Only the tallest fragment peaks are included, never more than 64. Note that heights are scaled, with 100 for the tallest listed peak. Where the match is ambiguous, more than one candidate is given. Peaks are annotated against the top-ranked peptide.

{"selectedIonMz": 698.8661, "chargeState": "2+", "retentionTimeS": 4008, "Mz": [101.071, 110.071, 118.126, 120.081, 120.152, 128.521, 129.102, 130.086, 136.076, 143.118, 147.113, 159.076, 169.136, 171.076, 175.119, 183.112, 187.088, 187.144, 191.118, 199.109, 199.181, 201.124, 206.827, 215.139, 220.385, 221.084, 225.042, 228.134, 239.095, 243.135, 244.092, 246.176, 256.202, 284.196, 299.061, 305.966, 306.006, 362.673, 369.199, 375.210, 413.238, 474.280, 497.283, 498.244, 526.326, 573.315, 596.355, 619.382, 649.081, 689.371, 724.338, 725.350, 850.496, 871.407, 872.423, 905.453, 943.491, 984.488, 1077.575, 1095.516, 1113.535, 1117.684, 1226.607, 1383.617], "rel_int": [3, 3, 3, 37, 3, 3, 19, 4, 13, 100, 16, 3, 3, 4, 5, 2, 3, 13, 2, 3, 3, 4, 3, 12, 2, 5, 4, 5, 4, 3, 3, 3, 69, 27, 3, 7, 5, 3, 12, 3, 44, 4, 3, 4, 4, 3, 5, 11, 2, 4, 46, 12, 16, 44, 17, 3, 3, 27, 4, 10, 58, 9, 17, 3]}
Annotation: Imm-H (110.071); Imm-F (120.081); a1 (143.118); y1 (175.119); internal LE-CO (215.139); internal LE (243.135); a2 (256.202); b2 (284.196); y6++ (362.673); y3 (369.199); b3 (413.238); y4 (498.244); b4 (526.326); y6 (724.338); y7 (871.407); y8 (984.488); y9-H2O (1095.516); y9 (1113.535); y10 (1226.607)
Sequence: (cam)-ILEIFPEEHGR
Assignment confidence: moderate

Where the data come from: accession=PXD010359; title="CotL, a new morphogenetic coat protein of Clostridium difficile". Organism(s): Clostridioides difficile 630. Sample details: strain: 630; material: spores; extract: total spore proteins, urea 8 M. Protein digestion was performed with trypsin. Instrument: Q Exactive HF (fragmentation by HCD).